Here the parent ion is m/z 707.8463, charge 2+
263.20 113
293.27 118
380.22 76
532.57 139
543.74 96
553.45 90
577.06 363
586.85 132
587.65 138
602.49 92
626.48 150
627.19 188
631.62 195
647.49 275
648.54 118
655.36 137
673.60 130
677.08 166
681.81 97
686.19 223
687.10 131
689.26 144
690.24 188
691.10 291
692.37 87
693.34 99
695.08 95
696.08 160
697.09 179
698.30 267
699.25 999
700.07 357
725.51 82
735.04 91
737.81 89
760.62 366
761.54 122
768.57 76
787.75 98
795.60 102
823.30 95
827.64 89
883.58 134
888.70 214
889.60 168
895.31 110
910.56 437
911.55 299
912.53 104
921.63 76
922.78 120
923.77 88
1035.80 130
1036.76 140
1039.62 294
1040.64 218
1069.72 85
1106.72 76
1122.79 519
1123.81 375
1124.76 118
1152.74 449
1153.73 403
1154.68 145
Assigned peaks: {"parent-H2O++": 699.25, "y(10)": 1122.79, "y(10) isotope": 1123.81, "y(7)": 760.62, "y(6)": 647.49, "y(8)": 888.70, "y(11)++": 626.48, "y(5)": 532.57, "b(5)": 655.36, "b(7)": 883.58, "y(9)": 1035.80, "y(7) isotope": 761.54, "b(2)": 293.27, "y(6) isotope": 648.54, "b(6)": 768.57, "b(3)": 380.22}
Best candidate: YESFQLDGQSIK (0.99)
Modified residues: none; Explained intensity: 33%; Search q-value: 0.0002; Taxon: Selaginella moellendorffii

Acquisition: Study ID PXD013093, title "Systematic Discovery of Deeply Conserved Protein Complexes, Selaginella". Sample from Selaginella moellendorffii. The protease used was trypsin. Mass spectrometer used: Orbitrap Fusion Lumos. Low-resolution MS/MS; allow 0.5 m/z on fragment masses.